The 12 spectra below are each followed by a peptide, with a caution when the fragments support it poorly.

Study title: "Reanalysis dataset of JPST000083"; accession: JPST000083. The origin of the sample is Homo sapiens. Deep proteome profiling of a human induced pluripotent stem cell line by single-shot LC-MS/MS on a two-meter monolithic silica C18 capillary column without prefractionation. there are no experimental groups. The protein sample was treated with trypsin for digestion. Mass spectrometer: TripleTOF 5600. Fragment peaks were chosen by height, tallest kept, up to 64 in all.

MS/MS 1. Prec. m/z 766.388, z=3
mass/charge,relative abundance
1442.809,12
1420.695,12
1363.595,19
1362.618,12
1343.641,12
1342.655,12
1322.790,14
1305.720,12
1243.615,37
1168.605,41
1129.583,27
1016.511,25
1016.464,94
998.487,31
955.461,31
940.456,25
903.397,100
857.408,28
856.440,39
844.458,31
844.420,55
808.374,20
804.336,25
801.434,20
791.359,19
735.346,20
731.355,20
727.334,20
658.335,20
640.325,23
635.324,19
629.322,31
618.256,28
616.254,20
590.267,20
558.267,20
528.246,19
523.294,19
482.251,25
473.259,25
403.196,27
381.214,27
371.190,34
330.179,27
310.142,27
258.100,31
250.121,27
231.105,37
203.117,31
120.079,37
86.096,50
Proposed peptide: MVAVQPTEVVNILNC(+57.02)FTFSK
Confidence: high
Elemental formula: C103H165N25O30S2
Monoisotopic mass: 2296.1596 Da
Labelled peaks:
- 86.10: immonium L/I
- 120.08: immonium F
- 381.21: y3
- 482.25: y4
- 629.32: y5
- 856.44: b8
- 903.40: y7
- 940.46: y16-NH3 2+
- 998.49: y8-H2O
- 1129.58: y9
- 1168.61: b11
- 1243.62: y10

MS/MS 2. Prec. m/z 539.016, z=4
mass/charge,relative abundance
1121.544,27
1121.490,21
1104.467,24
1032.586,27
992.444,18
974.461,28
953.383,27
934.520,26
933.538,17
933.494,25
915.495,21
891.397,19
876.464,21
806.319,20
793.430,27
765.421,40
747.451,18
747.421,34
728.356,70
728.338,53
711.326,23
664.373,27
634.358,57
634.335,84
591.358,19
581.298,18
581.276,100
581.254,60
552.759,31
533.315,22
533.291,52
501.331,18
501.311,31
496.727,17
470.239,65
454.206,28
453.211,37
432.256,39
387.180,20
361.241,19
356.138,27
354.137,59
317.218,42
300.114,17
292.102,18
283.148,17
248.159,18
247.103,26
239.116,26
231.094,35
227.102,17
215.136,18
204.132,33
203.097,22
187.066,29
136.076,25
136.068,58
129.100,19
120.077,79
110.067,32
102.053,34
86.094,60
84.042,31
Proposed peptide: HTDVQFYTEVGEITTDLGK
Confidence: very high
Elemental formula: C95H145N23O34
Monoisotopic mass: 2152.0324 Da
Labelled peaks:
- 86.09: immonium L/I
- 136.08: immonium Y
- 204.13: y2
- 239.12: b2
- 317.22: y3
- 354.14: b3
- 453.21: b4
- 496.73: b8 2+
- 533.29: y5
- 581.28: b5
- 581.30: y11 2+
- 634.34: y6
- 728.34: b6
- 747.42: y7
- 876.46: y8
- 891.40: b7
- 915.50: y9-H2O
- 933.49: y9
- 992.44: b8
- 1104.47: b9-NH3
- 1121.49: b9

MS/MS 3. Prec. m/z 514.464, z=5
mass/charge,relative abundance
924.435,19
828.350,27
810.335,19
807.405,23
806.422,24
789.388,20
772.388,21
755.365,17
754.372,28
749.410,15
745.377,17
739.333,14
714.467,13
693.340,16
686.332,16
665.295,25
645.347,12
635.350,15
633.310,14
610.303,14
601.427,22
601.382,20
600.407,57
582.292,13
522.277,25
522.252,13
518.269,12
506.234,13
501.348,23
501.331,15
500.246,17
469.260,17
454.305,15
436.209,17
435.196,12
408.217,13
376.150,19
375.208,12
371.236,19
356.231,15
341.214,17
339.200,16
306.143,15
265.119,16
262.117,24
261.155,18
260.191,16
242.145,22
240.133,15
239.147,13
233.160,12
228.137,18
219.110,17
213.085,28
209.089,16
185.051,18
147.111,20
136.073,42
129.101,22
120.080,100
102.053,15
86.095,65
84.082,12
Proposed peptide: QKVEGTEPTTAFNLFVGNLNFNK
Confidence: high
Elemental formula: C116H178N30O36
Monoisotopic mass: 2567.3020 Da
Labelled peaks:
- 84.08: immonium K-NH3
- 86.10: immonium L/I
- 120.08: b2-H2O 2+
- 147.11: y1
- 239.15: b2-H2O
- 240.13: b2-NH3
- 261.16: y2
- 339.20: b3-NH3
- 356.23: b3
- 375.21: y6 2+
- 408.22: y3
- 518.27: y9-NH3 2+
- 522.28: y4
- 635.35: y5
- 693.34: b13-H2O 2+
- 749.41: y13 2+
- 754.37: b7-H2O
- 755.37: b7-NH3
- 772.39: b7
- 789.39: y7-NH3
- 806.42: y7

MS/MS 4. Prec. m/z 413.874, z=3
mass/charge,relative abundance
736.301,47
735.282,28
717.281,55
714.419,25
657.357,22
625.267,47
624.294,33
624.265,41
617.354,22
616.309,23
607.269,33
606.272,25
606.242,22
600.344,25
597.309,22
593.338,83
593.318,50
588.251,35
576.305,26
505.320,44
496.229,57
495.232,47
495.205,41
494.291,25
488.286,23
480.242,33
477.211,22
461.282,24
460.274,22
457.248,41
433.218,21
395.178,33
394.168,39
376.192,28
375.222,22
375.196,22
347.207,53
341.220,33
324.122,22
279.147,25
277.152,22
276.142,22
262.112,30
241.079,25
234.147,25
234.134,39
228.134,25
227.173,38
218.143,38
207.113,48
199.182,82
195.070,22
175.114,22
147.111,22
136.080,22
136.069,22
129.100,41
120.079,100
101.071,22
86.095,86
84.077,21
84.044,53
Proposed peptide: LLGGFQETC(+57.02)SK
Confidence: very high
Elemental formula: C53H86N14O18S
Monoisotopic mass: 1238.5965 Da
Labelled peaks:
- 84.04: immonium E-H2O
- 86.10: immonium L/I
- 101.07: immonium Q
- 120.08: immonium F
- 147.11: y1
- 199.18: a2
- 227.17: b2
- 228.13: internal LGG
- 234.15: y2
- 341.22: b4
- 394.17: y3
- 477.21: y4-H2O
- 488.29: b5
- 495.23: y4
- 624.27: y5

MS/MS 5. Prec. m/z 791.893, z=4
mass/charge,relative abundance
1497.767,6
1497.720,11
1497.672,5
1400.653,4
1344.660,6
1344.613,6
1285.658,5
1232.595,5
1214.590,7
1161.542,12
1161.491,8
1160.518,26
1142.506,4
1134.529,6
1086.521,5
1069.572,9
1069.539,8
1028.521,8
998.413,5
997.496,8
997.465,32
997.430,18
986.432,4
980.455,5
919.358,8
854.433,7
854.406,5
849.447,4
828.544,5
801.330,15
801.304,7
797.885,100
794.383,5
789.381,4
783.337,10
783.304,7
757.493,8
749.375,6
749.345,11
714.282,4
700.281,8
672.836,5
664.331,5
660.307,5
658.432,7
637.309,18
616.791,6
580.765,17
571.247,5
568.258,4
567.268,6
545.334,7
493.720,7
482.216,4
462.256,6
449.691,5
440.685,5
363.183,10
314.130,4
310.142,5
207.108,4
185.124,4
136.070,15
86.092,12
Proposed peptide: SPEEGAETPVYLALLPPDAEGPHGQFVSEK
Confidence: very high
Elemental formula: C142H214N34O48
Monoisotopic mass: 3163.5350 Da
Labelled peaks:
- 310.14: internal PPD
- 314.13: b3
- 363.18: y3
- 462.26: y4
- 567.27: internal PHGQF
- 571.25: b6
- 700.28: b7
- 749.35: y14 2+
- 783.30: b8-H2O
- 789.38: y15-NH3 2+
- 797.89: y15 2+
- 801.33: b8
- 854.43: y16 2+
- 997.43: b10
- 1028.52: y9
- 1142.51: b11-H2O
- 1160.52: b11
- 1214.59: y11
- 1344.61: b13
- 1400.65: y13
- 1497.72: y14

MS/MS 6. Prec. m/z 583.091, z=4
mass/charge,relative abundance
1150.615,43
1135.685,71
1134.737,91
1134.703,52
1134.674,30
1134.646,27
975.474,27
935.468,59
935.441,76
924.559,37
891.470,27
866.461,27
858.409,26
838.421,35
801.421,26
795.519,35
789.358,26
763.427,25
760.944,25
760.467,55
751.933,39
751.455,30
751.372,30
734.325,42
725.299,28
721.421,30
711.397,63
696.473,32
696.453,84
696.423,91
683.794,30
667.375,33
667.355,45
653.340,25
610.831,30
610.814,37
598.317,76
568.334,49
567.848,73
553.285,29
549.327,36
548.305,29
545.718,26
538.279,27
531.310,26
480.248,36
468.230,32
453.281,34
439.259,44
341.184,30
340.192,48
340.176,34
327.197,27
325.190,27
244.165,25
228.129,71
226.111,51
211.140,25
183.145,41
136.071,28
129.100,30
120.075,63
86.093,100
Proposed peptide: LNVAAELVQGTVPLEVPQVKPK
Confidence: high
Elemental formula: C106H181N27O31
Monoisotopic mass: 2328.3417 Da
Labelled peaks:
- 244.17: y2
- 325.19: internal VPQ
- 327.20: b3
- 453.28: internal PQVK
- 567.85: y10 2+
- 598.32: b6
- 696.42: y13 2+
- 696.45: y6
- 711.40: b7
- 751.46: y14-H2O 2+
- 751.93: y14-NH3 2+
- 795.52: y7
- 924.56: y8
- 1134.67: y10

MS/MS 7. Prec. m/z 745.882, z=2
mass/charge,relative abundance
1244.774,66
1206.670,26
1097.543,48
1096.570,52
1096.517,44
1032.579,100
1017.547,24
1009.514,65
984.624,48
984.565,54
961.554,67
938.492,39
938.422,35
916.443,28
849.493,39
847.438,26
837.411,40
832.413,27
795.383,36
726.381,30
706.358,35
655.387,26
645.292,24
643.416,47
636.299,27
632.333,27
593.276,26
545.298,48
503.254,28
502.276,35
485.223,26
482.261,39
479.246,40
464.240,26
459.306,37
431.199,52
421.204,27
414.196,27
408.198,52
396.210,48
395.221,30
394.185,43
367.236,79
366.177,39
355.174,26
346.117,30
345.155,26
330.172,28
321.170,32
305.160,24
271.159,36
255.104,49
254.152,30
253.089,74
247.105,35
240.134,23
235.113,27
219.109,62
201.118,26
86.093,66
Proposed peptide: (-17.03)-QLGISATMLNASSSK
Confidence: high
Elemental formula: C62H107N17O23S
Monoisotopic mass: 1489.7446 Da
Labelled peaks:
- 254.15: a3
- 395.22: b4
- 479.25: y5
- 482.26: b5
- 837.41: y8
- 1009.51: y10
- 1096.52: y11

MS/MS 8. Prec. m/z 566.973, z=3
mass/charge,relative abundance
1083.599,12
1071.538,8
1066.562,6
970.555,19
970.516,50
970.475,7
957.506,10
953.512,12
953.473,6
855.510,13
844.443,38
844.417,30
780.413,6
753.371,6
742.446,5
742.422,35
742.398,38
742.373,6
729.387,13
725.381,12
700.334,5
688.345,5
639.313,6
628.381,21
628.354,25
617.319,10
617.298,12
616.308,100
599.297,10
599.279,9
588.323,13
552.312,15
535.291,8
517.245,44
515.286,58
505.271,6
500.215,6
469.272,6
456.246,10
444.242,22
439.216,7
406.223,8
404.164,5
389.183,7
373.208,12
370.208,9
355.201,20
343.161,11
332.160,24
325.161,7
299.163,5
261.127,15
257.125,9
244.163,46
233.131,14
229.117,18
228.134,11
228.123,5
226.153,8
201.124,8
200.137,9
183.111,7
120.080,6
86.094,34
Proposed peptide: M(+15.99)IAGQVLDINLAAEPK
Confidence: very high
Elemental formula: C74H127N19O24S
Monoisotopic mass: 1697.9022 Da
Labelled peaks:
- 86.09: immonium L/I
- 200.14: internal QV-CO
- 201.12: internal LD-CO
- 226.15: y2-H2O
- 228.13: internal QV
- 229.12: internal LD
- 233.13: a2
- 244.16: y2
- 257.13: internal AGQ
- 261.13: b2
- 332.16: b3
- 343.16: internal DIN
- 355.20: y3-H2O
- 370.21: internal IAGQ
- 373.21: y3
- 389.18: b4
- 444.24: y4
- 456.25: internal QVLD
- 500.22: b5-NH3
- 515.29: y5
- 517.25: b5
- 552.31: b6-CH4SO
- 599.28: b6-NH3
- 616.31: b6
- 628.35: y6
- 725.38: y7-NH3
- 729.39: b7
- 742.40: y7
- 844.42: b8
- 855.51: y8
- 953.51: y9-NH3
- 957.51: b9
- 970.52: y9
- 1066.56: y10-NH3
- 1071.54: b10
- 1083.60: y10

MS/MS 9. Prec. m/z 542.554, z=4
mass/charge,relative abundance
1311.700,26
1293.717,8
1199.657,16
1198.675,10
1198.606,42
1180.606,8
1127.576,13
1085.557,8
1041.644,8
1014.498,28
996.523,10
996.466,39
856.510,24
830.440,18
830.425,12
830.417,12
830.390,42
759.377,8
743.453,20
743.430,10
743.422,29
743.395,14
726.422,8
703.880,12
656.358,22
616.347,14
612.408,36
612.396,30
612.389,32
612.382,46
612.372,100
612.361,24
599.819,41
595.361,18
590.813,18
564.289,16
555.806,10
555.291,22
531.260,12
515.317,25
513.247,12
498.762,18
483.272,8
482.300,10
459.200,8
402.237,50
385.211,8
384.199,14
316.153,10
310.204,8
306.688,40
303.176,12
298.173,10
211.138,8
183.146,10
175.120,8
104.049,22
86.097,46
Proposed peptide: FVHFIDAPSLALIMPIVQR
Confidence: very high
Elemental formula: C103H163N25O24S
Monoisotopic mass: 2166.2024 Da
Labelled peaks:
- 86.10: immonium L/I
- 104.05: immonium M
- 175.12: y1
- 298.17: internal PSL
- 303.18: y2
- 306.69: y5 2+
- 384.20: b3
- 385.21: y3-NH3
- 402.24: y3
- 515.32: y4
- 531.26: b4
- 555.29: b10-H2O 2+
- 564.29: b10 2+
- 590.81: b11-H2O 2+
- 595.36: y5-NH3
- 599.82: b11 2+
- 612.36: y11-NH3 2+
- 612.38: y5
- 656.36: b12 2+
- 703.88: b13-H2O 2+
- 743.42: y6
- 759.38: b6
- 830.42: b7
- 856.51: y7
- 1014.50: b9
- 1127.58: b10
- 1180.61: b11-H2O
- 1198.61: b11
- 1293.72: b12-H2O
- 1311.70: b12

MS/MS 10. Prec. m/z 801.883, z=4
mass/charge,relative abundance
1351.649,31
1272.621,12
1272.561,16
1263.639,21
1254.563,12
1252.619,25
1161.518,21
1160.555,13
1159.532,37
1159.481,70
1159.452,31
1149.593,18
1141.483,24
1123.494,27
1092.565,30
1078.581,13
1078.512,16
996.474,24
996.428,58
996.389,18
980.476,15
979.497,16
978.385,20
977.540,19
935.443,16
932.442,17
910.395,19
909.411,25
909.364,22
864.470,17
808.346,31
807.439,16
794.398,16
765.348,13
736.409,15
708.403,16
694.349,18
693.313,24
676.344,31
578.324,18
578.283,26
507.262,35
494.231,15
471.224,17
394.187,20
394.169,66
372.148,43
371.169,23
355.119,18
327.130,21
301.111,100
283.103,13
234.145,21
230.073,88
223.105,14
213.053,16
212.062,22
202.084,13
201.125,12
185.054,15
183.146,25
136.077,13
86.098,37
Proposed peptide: DNAAVDGISLHLQDIC(+57.02)PLLYSTDDAIC(+57.02)SK
Confidence: high
Elemental formula: C136H218N36O49S2
Monoisotopic mass: 3203.5115 Da
Labelled peaks:
- 86.10: immonium L/I
- 136.08: immonium Y
- 202.08: a2
- 212.06: b2-H2O
- 213.05: b2-NH3
- 230.07: b2
- 234.15: y2
- 283.10: b3-H2O
- 301.11: b3
- 355.12: b4-NH3
- 371.17: internal IC(+57.02)P
- 372.15: b4
- 394.17: y3
- 471.22: b5
- 494.23: internal HLQD
- 507.26: y4
- 578.28: y5
- 693.31: y6
- 808.35: y7
- 909.41: y8
- 996.43: y9
- 1141.48: y10-H2O
- 1159.48: y10
- 1254.56: y11-H2O
- 1272.56: y11
- 1272.62: y22-H2O 2+

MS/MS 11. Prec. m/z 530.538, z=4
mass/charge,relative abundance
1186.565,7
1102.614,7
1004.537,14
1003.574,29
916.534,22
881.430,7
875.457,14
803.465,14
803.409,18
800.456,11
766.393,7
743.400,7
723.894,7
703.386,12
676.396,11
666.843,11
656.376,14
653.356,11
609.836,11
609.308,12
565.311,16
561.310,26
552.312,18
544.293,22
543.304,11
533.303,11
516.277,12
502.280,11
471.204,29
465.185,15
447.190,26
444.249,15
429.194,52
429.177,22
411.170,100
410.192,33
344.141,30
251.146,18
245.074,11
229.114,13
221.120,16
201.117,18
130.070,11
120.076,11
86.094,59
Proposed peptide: AATFGLILDDVSLTHLTFGK
Confidence: high
Elemental formula: C98H155N23O29
Monoisotopic mass: 2118.1361 Da
Labelled peaks:
- 86.09: immonium L/I
- 502.28: y9 2+
- 543.30: y10-NH3 2+
- 561.31: b6
- 656.38: b7-H2O
- 666.84: y12 2+
- 916.53: y8
- 1003.57: y9
- 1102.61: y10

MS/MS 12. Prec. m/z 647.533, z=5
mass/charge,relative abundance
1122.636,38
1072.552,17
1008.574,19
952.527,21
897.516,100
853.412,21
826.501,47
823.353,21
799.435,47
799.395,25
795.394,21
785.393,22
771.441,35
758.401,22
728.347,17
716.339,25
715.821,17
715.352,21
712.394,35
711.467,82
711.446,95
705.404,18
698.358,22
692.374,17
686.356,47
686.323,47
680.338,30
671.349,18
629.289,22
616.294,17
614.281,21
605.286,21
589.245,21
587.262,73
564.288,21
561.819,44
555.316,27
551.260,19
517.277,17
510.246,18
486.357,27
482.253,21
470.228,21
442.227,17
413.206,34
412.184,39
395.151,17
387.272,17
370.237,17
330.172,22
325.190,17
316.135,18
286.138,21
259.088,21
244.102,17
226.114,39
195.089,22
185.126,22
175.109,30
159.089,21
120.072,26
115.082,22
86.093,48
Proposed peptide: KEEEAVLVGGEWSPSLDGLDPQADPQVLVR
Confidence: low
Labelled peaks:
- 86.09: immonium L/I
- 286.14: internal LDG
- 325.19: internal PQV
- 387.27: y3
- 412.18: internal DPQA
- 413.21: internal PSLD
- 470.23: internal PSLDG
- 561.82: y10 2+
- 587.26: b5
- 686.32: b6
- 711.45: y6
- 799.44: b7
- 897.52: y8
- 1122.64: y10